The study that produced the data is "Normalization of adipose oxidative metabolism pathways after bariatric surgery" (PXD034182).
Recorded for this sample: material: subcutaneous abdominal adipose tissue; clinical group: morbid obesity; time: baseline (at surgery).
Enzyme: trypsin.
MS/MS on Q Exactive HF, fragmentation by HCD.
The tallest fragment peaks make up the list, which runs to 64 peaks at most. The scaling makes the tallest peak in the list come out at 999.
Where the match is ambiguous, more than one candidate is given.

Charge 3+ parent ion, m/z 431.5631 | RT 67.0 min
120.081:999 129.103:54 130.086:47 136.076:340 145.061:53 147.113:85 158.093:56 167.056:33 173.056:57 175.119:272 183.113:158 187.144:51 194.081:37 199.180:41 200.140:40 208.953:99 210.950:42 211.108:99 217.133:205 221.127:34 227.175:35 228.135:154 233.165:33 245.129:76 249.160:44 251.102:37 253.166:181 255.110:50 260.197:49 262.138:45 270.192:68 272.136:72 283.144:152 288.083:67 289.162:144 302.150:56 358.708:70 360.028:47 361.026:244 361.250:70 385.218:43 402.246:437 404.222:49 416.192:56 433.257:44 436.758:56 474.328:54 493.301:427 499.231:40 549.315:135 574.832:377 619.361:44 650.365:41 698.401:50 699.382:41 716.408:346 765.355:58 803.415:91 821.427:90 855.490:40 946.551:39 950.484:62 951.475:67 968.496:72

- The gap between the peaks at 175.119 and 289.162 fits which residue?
  Gap of 114.043 observed, consistent with residue mass 114.043 for asparagine (N).

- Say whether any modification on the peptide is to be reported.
  No, none.

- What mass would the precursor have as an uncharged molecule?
  1291.667 Da [(m/z − 1.00728) × 3].

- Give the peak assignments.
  [(175.119, "y1"), (289.162, "y2"), (402.246, "y3"), (549.315, "y4"), (650.365, "y5"), (821.427, "y7"), (968.496, "y8"), (228.135, "b2"), (158.093, "y1-NH3"), (272.136, "y2-NH3"), (385.218, "y3-NH3"), (803.415, "y7-H2O"), (950.484, "y8-H2O"), (951.475, "y8-NH3"), (211.108, "b2-NH3"), (200.140, "a2"), (302.150, "int(PFG)"), (416.192, "int(NPFG)"), (120.081, "immonium F")]

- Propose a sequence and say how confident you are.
  LNPFGNTFLNR
P(correct): 0.99
Other candidates: none in contention

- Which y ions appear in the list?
  y1, y2, y3, y4, y5, y7 and y8.

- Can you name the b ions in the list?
  b2.